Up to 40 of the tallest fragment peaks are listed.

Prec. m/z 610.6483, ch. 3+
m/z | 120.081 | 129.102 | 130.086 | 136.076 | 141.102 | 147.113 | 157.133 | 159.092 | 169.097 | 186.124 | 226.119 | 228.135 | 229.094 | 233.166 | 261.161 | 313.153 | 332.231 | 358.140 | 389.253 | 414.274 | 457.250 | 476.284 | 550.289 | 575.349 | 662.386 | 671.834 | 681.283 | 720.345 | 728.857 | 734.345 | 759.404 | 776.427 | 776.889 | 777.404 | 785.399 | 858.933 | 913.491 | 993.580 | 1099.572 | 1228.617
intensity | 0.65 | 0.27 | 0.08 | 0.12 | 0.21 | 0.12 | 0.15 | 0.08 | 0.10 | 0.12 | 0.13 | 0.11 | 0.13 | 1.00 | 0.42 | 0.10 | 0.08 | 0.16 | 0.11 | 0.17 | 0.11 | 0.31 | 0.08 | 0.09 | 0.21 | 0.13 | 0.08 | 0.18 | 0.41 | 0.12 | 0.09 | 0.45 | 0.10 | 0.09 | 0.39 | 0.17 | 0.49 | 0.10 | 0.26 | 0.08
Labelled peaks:
147.113: y1
332.231: y2
389.253: y3
476.284: y4
575.349: y5
662.386: y6
776.427: y7
913.491: y8
457.250: y8^2
1099.572: y9
550.289: y9^2
1228.617: y10
671.834: y11^2
728.857: y12^2
785.399: y13^2
858.933: y14^2
261.161: b2
129.102: y1-H2O
130.086: y1-NH3
759.404: y7-NH3
720.345: y12-NH3^2
776.889: y13-NH3^2
233.166: a2
228.135: int IN
229.094: int NN
358.140: int NNE
120.081: imm. F
159.092: imm. W
Peptide matches: {"IFINNEWHNSVSGK(cam)K": "90%"}
Modifications: carbamidomethylation on K14
Precursor error: +0.6 ppm
Share of listed intensity explained: 82%
Backbone bonds with an ion: 14 of 14
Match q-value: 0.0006
From protein: Aldehyde dehydrogenase 1A1 (Aldh1a1, P24549)
Observed mass: 1828.923 Da

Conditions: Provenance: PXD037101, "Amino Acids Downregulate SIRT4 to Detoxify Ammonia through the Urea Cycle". Organism of origin: Mus musculus. Recorded for this sample: material: liver; extract: carbamyl-lysine peptide immunoenrichment. Digestion protease: trypsin. Which instrument and fragmentation? Orbitrap Fusion Lumos and HCD.